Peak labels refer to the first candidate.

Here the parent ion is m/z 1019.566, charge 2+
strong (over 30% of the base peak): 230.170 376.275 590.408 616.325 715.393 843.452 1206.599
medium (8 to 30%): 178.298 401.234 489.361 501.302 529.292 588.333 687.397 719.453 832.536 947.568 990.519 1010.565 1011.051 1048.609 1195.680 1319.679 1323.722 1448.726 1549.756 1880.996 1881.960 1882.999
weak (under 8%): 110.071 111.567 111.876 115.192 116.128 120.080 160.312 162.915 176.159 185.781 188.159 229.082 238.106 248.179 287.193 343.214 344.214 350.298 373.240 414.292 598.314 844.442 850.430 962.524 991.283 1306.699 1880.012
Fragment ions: y_1 = 376.28; y_2 = 489.36; y_3 = 590.41; y_4 = 719.45; y_5 = 832.54; y_6 = 947.57; y_7 = 1048.61; y_8 = 1195.68; y_9 = 1323.72; b_1 = 287.19; b_2 = 344.21; b_3 = 401.23; b_4 = 529.29; b_5 = 616.33; b_6 = 715.39; b_7 = 843.45; b_8 = 990.52; b_10 = 1206.60; b_11 = 1319.68; b_12 = 1448.73; b_13 = 1549.76; y_9-NH3 = 1306.70; b_5-H2O = 598.31; a_3 = 373.24; a_4 = 501.30; a_5 = 588.33; a_6 = 687.40; a_8 = 962.52; p-H2O²⁺ = 1010.57; p-NH3²⁺ = 1011.05; immonium F = 120.08; cleaved tag = 230.17
Peptide call: (tmt)-GGGQSVQFTDIETLK(tmt)
ID confidence: 0.99
Elemental formula: C84[13C]8H150N20[15N]2O29
Explained intensity: 82%
Bond coverage: 14 of 14
Stretches of unproven order: none

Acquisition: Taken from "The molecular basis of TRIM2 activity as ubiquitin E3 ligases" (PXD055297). Species listed for the study: Homo sapiens and Mus musculus. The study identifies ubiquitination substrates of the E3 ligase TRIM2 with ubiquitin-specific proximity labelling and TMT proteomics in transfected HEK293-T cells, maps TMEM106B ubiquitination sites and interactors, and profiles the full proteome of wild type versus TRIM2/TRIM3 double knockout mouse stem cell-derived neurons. Experimental condition: method: TMT isobaric labelling, high pH reversed-phase fractionation, nanoLC-MS/MS DDA; fraction: fraction 11. Peptides were generated by digestion with trypsin. The experiment used HCD for fragmentation.